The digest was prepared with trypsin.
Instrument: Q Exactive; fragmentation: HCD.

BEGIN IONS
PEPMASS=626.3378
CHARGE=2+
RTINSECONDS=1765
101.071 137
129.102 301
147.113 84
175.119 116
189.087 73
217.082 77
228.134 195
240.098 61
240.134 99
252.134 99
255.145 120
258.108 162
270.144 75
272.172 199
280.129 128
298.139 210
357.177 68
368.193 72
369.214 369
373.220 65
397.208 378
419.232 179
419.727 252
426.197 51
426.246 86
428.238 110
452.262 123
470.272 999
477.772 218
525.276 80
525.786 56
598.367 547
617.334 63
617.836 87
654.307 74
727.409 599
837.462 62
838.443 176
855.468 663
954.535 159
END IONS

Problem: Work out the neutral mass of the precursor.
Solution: 1250.661 Da; that is (m/z − 1.00728) times 2.

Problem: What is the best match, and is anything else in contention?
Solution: [Gln->pyro-Glu]-QSVVQEKPTPR, 99%

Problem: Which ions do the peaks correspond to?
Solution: imm. Q = 101.071 | y1+ = 175.119 | int(VQ) = 228.134 | int(QE-H2O) = 240.098 | y2-NH3+ = 255.145 | int(QE) = 258.108 | a3+ = 270.144 | y2+ = 272.172 | b3-H2O+ = 280.129 | b3+ = 298.139 | int(VQE) = 357.177 | a4+ = 369.214 | y3+ = 373.220 | b4+ = 397.208 | y7-H2O++ = 419.232 | y7-NH3++ = 419.727 | y7++ = 428.238 | y4-H2O+ = 452.262 | y4+ = 470.272 | y8++ = 477.772 | y5+ = 598.367 | precursor-H2O++ = 617.334 | precursor-H2O++ isotope = 617.836 | b6+ = 654.307 | y6+ = 727.409 | y7-H2O+ = 837.462 | y7-NH3+ = 838.443 | y7+ = 855.468 | y8+ = 954.535

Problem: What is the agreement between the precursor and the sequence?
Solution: The mass error is -0.7 ppm, as the calculated m/z is 626.3382.

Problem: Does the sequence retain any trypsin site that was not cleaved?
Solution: Zero.